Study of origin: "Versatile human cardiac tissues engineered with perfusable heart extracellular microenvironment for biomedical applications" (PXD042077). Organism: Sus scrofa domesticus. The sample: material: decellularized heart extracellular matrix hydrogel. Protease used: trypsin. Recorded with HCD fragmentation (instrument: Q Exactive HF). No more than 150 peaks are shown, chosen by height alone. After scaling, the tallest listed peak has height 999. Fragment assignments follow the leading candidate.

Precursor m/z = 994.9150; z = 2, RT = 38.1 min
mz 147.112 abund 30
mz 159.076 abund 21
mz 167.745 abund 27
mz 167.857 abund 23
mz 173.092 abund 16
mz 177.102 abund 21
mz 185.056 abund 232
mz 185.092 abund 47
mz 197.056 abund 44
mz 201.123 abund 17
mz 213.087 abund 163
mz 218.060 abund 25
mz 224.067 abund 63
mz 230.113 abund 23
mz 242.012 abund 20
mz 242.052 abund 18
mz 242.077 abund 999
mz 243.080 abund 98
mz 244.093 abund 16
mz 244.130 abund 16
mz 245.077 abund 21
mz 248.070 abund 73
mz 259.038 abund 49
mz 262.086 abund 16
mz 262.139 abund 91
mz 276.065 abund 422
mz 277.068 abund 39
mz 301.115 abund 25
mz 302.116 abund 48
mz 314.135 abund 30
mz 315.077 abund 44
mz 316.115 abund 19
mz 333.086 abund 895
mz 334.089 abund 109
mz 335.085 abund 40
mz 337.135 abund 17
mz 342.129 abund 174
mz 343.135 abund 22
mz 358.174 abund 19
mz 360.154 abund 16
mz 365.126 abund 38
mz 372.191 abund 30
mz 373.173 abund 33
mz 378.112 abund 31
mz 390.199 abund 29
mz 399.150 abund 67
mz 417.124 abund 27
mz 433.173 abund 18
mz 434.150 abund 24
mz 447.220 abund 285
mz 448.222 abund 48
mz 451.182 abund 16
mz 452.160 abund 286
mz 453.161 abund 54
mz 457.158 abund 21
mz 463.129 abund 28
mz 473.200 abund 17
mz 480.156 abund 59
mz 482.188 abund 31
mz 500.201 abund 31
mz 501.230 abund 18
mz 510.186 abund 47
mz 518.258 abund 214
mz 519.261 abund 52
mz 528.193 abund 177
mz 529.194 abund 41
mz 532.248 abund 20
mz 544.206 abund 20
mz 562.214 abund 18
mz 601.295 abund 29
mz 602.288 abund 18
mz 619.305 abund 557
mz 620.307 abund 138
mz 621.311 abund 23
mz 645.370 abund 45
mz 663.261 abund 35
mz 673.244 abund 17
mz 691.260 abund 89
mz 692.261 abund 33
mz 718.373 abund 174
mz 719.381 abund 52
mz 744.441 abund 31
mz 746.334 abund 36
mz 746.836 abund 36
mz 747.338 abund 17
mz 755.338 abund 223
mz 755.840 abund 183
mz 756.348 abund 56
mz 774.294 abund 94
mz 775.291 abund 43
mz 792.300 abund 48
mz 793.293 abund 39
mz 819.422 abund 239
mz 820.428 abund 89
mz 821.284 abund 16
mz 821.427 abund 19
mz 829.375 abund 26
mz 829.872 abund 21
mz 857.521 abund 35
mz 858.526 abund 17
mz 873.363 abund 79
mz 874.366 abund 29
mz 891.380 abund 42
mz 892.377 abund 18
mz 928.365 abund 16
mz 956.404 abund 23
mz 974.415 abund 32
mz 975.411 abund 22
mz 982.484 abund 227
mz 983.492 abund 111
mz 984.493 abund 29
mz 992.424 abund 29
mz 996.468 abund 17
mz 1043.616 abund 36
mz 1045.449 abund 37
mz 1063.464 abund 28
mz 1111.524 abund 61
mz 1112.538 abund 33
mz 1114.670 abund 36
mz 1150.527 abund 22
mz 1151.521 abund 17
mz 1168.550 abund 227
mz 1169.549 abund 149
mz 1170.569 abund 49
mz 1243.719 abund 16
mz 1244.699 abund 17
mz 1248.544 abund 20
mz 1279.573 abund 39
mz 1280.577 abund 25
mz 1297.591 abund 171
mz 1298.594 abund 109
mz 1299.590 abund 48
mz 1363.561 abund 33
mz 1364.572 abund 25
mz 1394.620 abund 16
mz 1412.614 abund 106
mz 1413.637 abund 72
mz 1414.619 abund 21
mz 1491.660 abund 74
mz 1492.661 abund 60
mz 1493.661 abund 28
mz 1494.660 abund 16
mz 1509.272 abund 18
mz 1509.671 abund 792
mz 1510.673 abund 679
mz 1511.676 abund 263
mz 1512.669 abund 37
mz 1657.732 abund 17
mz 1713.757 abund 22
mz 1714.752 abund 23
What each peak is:
- 147.112: y1 +K
- 262.139: y2 +D
- 390.199: y3 +Q
- 447.220: y4 +G
- 518.258: y5 +A
- 619.305: y6 +T
- 718.373: y7 +V
- 819.422: y8 +T
- 982.484: y9 +Y
- 1111.524: y10 +E
- 1168.550: y11 +G
- 1297.591: y12 +E
- 1412.614: y13 +D
- 1509.671: y14 +P
- 755.338: y14++
- 1713.757: y16 +GF
- 276.065: b2 +DC[+57.0215]
- 333.086: b3 +G
- 480.156: b4 +F
- 821.284: b7 +PDE
- 244.130: y2-H2O
- 372.191: y3-H2O
- 373.173: y3-NH3
- 501.230: y5-NH3
- 601.295: y6-H2O
- 1279.573: y12-H2O
- 1491.660: y14-H2O
- 746.334: y14-H2O++
- 315.077: b3-H2O
- 248.070: a2
- 452.160: a4
- 173.092: TA internal
- 185.092: PD-CO internal
- 201.123: TV internal
- 213.087: PD internal
- 218.060: C[+57.0215]G internal
- 230.113: TAG internal
- 244.093: QD internal
- 245.077: DE internal
- 301.115: GQD internal
- 316.115: EGE internal
- 342.129: PDE internal
- 358.174: TAGQ internal
- 360.154: FPD internal
- 365.126: C[+57.0215]GF internal
- 399.150: PDEG internal
- 451.182: GEYT internal
- 528.193: PDEGE internal
- 691.260: PDEGEY internal
- 277.068: b2 iso1
- 334.089: b3 iso1
- 343.135: PDE internal iso1
- 448.222: y4 iso1
- 453.161: a4 iso1
- 519.261: y5 iso1
- 529.194: PDEGE internal iso1
- 620.307: y6 iso1
- 621.311: y6 iso2
- 692.261: PDEGEY internal iso1
- 719.381: y7 iso1
- 746.836: y14-H2O++ iso1
- 747.338: y14-H2O++ iso2
- 755.840: y14++ iso1
- 756.348: y14++ iso2
- 820.428: y8 iso1
- 821.427: y8 iso2
- 983.492: y9 iso1
- 984.493: y9 iso2
- 1169.549: y11 iso1
- 1280.577: y12-H2O iso1
- 1298.594: y12 iso1
- 1299.590: y12 iso2
- 1492.661: y14-H2O iso1
- 1493.661: y14-H2O iso2
- 1494.660: y14-H2O iso3
- 1510.673: y14 iso1
- 1511.676: y14 iso2
- 1512.669: y14 iso3
- 1714.752: y16 iso1
Peptide: DC[+57.0215]GFPDEGEYTVTAGQDK [very high]
Formula: C83H121N21O34S
Precursor error: +2.5 ppm
Backbone bonds with an ion: 16 of 17
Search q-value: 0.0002
Order not fixed by the main ion series: D1-C2
Likely co-fragmented peptide: VVSSSGTQEASVLVTIQQR (2+, m/z 995.04): y5 645.370, y6 744.441, y7 857.521, y9 1043.616